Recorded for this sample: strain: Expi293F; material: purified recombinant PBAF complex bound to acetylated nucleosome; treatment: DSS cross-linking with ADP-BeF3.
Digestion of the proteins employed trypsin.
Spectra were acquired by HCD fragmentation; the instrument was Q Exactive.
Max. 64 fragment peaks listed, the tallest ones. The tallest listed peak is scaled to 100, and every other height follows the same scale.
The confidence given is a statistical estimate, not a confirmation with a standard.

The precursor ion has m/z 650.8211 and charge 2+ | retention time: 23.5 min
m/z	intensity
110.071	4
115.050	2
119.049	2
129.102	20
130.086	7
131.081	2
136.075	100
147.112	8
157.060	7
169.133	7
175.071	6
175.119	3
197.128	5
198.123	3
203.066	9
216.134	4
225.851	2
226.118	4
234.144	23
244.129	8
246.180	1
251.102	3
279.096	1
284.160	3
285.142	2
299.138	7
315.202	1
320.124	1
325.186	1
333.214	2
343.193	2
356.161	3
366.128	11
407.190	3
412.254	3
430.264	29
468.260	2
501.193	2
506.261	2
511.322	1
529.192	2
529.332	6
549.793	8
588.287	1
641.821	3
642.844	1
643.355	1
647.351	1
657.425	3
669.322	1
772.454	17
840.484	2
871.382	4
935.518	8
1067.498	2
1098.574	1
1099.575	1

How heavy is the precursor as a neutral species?
1299.628 Da [(m/z − 1.00728) × 2].

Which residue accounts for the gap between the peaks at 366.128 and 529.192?
The observed gap, 163.064, agrees with the residue mass of tyrosine (Y), 163.063.

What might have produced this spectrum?
SDYYN[Deamidated]KVPVSK
Conf.: 0.99

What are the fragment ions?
{"129.102": "y1-H2O", "130.086": "y1-NH3", "136.075": "imm. Y", "147.112": "y1", "169.133": "internal VP-CO", "175.071": "a2", "197.128": "internal VP", "203.066": "b2", "216.134": "y2-H2O", "234.144": "y2", "244.129": "internal N[Deamidated]K", "251.102": "internal DY-CO", "279.096": "internal DY", "284.160": "internal PVS", "315.202": "y3-H2O", "333.214": "y3", "366.128": "b3", "407.190": "internal YN[Deamidated]K", "412.254": "y4-H2O", "430.264": "y4", "468.260": "y8++", "501.193": "a4", "506.261": "internal YN[Deamidated]KV", "511.322": "y5-H2O", "529.192": "b4", "529.332": "y5", "549.793": "y9++", "641.821": "precursor-H2O++", "657.425": "y6", "772.454": "y7", "871.382": "b7", "935.518": "y8", "1067.498": "b9", "1098.574": "y9", "1099.575": "y9 M+1"}